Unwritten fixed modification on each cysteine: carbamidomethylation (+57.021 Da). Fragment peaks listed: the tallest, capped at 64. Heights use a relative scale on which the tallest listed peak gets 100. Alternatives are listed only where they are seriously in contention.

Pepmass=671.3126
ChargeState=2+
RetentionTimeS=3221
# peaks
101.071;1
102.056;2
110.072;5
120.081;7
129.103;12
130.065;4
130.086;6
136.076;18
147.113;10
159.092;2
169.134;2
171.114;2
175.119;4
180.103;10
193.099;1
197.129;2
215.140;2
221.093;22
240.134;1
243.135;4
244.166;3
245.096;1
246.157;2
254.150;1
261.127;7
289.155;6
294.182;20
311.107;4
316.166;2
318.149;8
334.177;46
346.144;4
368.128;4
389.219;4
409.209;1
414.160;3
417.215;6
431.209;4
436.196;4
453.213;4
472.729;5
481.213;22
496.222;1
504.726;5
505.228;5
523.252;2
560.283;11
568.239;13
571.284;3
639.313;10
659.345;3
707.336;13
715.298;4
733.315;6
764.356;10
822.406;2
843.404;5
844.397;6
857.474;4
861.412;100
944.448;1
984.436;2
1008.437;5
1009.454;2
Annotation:
y1	147.11
y2	294.18
y3	409.21
y4	523.25
y6	707.34
y7	764.36
y8	861.41
y8^2	431.21
y9^2	504.73
b2	221.09
b3	334.18
b4	481.21
y1-H2O	129.10
y1-NH3	130.09
y8-H2O	843.40
y9-CH4SO	944.45
y9-CH4SO^2	472.73
b3-H2O	316.17
b4-CH4SO	417.22
b6-CH4SO	571.28
a2	193.10
prec-CH4SO^2	639.31
int(GL)	171.11
int(M[Oxidation]P)	245.10
int(LM[Oxidation])	261.13
int(GLM[Oxidation])	318.15
int(PSND)	414.16
int(PGPSN)	453.21
int(PGPSND)	568.24
immonium F	120.08
immonium Y	136.08
y9^2 M+1	505.23
Putative IDs: {"YGLM[Oxidation]PGPSNDFK": "near certain, 99%"}
PTMs: oxidation on M4; Calculated monoisotopic mass: 1340.6071 Da; Share of listed intensity explained: 77%; Protein: Zinc finger and BTB domain-containing protein 10 (ZBTB10, Q96DT7); Location: 661-672; Observed mass: 1340.611 Da; Order not shown by the fragments: Y1-G2, P7-S8

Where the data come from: organism=Homo sapiens. Proteolytic enzyme: trypsin. The method of fragmentation was HCD.